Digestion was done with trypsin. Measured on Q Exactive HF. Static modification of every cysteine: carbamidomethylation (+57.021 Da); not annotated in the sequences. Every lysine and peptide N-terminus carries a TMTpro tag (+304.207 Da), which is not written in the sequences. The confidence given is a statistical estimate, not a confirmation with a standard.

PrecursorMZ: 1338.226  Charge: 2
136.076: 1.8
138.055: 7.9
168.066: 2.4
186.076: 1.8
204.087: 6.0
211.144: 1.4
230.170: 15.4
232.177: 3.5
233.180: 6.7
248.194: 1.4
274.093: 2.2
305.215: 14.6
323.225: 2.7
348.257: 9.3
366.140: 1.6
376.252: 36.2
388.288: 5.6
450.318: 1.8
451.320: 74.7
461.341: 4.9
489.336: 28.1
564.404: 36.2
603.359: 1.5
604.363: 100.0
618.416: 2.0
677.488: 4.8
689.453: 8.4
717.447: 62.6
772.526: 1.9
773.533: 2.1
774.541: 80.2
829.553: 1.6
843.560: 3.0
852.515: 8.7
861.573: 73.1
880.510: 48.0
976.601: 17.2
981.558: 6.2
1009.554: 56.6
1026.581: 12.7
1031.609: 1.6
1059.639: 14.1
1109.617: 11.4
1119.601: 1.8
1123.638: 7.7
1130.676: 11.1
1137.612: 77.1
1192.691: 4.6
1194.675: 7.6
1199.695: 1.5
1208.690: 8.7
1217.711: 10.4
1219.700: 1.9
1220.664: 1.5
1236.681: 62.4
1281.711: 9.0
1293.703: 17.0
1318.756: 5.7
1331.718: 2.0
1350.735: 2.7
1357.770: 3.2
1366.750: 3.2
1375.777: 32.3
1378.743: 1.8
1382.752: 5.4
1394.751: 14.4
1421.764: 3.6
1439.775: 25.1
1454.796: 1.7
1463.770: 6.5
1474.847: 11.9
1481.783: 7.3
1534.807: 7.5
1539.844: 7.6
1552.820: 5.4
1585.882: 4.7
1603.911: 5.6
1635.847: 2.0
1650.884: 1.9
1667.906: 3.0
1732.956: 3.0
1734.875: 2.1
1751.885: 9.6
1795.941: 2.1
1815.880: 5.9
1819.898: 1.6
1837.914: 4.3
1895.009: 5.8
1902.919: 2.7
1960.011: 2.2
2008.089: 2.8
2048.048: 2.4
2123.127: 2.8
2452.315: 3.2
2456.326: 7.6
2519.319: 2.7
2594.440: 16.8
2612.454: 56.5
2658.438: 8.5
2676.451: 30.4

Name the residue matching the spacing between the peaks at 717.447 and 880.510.
The gap is 163.063, which matches tyrosine (Y), residue mass 163.063.

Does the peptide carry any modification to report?
Yes. To report: oxidation on M13.

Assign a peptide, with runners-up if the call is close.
{"AIDIYEQVGTSAM(ox)DSPLLK": "99%"}

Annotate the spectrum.
immonium Y 136.076
internal PL 211.144
cleaved tag 305.215
a1 348.257
b1 376.252
y1 451.320
a2 461.341
b2 489.336
y2 564.404
b3 604.363
y3 677.488
a4 689.453
b4 717.447
y4 774.541
y5-H2O 843.560
a5 852.515
y5 861.573
b5 880.510
y6 976.601
a6 981.558
b6 1009.554
y7-CH4SO 1059.639
a7 1109.617
b7-H2O 1119.601
y7 1123.638
y8-CH4SO 1130.676
b7 1137.612
y8 1194.675
a8 1208.690
y9-CH4SO 1217.711
b8 1236.681
y9 1281.711
b9 1293.703
y10-CH4SO 1318.756
a10 1366.750
y11-CH4SO 1375.777
y10 1382.752
b10 1394.751
y11-H2O 1421.764
y11 1439.775
b11-H2O 1463.770
y12-CH4SO 1474.847
b11 1481.783
b12-H2O 1534.807
b12 1552.820
b13-CH4SO 1635.847
y14 1795.941
b15-CH4SO 1837.914
y15-CH4SO 1895.009
y16-CH4SO 2008.089
b17-CH4SO 2048.048
y17-CH4SO 2123.127

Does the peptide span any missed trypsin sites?
Count: 0.

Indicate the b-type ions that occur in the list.
b1, b2, b3, b4, b5, b6, b7, b8, b9, b10, b11 and b12.

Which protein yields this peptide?
Alpha-soluble NSF attachment protein (Napa, P54921), residues 181 to 199.